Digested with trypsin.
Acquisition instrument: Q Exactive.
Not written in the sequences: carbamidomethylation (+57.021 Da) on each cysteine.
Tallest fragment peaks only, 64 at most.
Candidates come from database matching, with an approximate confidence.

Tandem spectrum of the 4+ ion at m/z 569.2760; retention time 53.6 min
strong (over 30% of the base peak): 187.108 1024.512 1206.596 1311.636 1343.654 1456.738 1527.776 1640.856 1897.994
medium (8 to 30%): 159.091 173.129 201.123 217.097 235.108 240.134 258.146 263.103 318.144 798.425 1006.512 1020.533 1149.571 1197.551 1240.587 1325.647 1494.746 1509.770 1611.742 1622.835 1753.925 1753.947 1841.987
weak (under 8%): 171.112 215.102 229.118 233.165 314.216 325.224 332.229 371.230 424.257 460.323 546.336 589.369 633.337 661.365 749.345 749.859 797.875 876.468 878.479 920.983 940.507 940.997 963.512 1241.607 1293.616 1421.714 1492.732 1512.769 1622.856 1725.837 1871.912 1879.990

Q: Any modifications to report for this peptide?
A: None.

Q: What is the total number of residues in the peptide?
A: Length: 19 residues.

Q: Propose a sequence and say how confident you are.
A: DVSTFLNWASEPEHDDRKK
Probability: 99%

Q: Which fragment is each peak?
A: 159.09 W immonium, 187.11 a2, 215.10 b2, 546.34 y4, 661.37 y5, 749.35 y12^2, 797.88 y13-NH3^2, 798.43 y6, 1006.51 y8-H2O, 1024.51 y8, 1240.59 y10, 1293.62 y11-H2O, 1311.64 y11, 1611.74 y13, 1871.91 y15

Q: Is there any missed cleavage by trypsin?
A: Yes, 2: after R17 and K18.

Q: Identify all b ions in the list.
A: b2.

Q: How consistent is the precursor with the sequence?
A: The m/z should be 569.2751 in theory, so the error is +1.6 ppm.